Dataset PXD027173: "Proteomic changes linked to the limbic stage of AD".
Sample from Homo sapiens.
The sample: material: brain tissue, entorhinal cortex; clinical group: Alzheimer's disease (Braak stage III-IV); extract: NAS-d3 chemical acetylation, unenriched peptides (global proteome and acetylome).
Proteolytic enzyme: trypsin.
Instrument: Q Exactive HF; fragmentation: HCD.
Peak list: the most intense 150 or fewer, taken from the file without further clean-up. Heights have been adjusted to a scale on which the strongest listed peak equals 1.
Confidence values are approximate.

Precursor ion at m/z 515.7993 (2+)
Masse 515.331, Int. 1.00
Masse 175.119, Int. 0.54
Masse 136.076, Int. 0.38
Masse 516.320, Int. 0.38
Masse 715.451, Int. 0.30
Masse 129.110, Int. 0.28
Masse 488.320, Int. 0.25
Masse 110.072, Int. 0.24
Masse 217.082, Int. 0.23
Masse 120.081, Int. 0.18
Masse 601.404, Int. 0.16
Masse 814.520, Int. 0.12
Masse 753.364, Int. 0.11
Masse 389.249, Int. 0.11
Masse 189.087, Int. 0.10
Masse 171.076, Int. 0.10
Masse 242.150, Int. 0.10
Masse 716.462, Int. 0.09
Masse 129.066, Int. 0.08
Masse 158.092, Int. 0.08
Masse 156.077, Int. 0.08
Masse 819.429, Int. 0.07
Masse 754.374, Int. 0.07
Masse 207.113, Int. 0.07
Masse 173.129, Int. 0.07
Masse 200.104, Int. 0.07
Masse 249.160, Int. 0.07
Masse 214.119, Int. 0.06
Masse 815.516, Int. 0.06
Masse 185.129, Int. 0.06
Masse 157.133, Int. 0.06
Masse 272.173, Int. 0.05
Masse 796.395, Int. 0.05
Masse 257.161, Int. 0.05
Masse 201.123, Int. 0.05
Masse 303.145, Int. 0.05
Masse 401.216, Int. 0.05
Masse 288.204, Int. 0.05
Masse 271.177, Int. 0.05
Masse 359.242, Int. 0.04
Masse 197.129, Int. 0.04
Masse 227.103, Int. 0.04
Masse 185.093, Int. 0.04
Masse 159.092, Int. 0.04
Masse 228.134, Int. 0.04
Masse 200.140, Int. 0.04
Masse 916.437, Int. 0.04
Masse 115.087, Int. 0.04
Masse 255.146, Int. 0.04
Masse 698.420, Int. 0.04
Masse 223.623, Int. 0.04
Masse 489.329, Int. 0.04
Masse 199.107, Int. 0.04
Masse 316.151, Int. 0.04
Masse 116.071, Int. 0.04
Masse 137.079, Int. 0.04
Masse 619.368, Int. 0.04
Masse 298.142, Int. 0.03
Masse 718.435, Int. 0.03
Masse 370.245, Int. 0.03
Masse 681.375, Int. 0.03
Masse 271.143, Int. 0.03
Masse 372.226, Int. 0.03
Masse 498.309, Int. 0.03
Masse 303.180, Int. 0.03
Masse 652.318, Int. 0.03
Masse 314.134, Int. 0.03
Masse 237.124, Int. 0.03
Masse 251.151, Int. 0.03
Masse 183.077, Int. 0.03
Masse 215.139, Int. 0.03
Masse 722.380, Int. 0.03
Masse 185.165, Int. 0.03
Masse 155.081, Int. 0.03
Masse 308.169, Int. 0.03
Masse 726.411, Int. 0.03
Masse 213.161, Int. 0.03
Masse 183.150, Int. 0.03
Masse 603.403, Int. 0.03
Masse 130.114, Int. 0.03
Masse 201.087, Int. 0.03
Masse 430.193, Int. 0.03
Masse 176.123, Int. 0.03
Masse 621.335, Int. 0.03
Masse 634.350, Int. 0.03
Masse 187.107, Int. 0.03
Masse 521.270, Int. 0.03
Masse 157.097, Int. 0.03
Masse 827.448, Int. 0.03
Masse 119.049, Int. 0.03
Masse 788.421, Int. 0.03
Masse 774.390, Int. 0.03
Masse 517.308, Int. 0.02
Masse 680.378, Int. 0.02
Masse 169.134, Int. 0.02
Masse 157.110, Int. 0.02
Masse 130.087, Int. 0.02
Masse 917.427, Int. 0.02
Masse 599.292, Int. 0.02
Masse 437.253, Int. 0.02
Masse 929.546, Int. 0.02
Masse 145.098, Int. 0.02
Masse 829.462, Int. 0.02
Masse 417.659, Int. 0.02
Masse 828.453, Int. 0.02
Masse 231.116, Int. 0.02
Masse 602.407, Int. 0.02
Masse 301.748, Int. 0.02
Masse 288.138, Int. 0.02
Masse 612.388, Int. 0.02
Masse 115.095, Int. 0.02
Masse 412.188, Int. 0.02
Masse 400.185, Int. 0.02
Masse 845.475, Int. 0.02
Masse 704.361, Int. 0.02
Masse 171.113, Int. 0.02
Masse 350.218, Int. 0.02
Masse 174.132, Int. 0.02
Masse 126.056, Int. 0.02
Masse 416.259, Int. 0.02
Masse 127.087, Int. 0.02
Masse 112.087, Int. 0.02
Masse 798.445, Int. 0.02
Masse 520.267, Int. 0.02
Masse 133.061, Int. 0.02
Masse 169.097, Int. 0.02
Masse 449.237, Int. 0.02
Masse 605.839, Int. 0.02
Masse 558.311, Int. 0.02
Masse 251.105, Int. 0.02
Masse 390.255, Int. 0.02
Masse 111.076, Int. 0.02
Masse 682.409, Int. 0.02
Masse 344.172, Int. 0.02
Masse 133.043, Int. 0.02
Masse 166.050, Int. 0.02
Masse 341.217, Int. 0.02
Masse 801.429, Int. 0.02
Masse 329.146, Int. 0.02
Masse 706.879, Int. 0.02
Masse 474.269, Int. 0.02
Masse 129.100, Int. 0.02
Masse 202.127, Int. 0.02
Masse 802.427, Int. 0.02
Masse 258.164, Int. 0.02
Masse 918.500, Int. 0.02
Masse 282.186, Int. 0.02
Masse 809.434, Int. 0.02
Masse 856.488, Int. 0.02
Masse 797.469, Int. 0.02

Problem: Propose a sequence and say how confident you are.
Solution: TDVNIVTIR
Confidence: 99%

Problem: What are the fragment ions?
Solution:
immonium R-17: 112.087
y1-18: 157.110
y1-17: 158.092
y1: 175.119
y1 iso1: 176.123
a2: 189.087
b2: 217.082
y2-17: 271.177
y2: 288.204
b3-18: 298.142
b3: 316.151
int. DVN: 329.146
y3-17: 372.226
y3: 389.249
y3 iso1: 390.255
b4-18: 412.188
b4: 430.193
y4: 488.320
y5: 601.404
y5 iso1: 602.407
y6-17: 698.420
y6: 715.451
y7: 814.520
y7 iso1: 815.516
b8: 856.488
y8: 929.546

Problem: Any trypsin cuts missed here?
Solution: No.